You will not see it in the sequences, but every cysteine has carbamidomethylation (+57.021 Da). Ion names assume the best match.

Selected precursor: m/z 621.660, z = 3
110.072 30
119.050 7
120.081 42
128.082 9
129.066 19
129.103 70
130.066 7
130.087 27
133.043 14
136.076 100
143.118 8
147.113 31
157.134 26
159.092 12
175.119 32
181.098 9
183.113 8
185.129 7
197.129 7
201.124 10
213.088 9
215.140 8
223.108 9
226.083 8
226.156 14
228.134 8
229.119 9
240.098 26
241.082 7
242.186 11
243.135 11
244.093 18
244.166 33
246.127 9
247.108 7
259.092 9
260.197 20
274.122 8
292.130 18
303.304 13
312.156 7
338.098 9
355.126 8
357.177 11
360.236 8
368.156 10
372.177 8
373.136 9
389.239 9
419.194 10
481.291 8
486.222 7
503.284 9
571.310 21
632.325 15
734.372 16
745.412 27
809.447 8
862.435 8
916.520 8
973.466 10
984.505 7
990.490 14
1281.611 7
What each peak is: y1 +K 147.113, y2 +L 260.197, y3 +E 389.239, y4 +N 503.284, y5 +E 632.325, y6 +L 745.412, b5 571.310, b6 +Y 734.372, b7 +Q 862.435, b8 +Q 990.490, y1-H2O 129.103, y1-NH3 130.087, y2-H2O 242.186, y8-NH3 984.505, b2-NH3 183.113, b8-NH3 973.466, int(ENE-H2O) 355.126, int(LEN) 357.177, int(LEE) 372.177, int(ENE) 373.136, int(LENE) 486.222, Imm-Y 136.076
Putative IDs:
#1 KALEEYQQQLENELK (0.99)
PTMs: none; Monoisotopic mass: 1861.9422 Da; Cleavages seen: 10 of 14; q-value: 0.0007; Species: Mus musculus; Neutral mass: 1861.958 Da; Order taken from the database: K1-E5

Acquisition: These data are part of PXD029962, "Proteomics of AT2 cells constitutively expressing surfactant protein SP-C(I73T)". The biological material was derived from Mus musculus. Sample details: strain: C57BL/6J; material: isolated lung alveolar type 2 cells; genotype: wild type (WT/CreERT). The proteins had been digested by trypsin. Instrument = Q Exactive HF; fragmentation = HCD.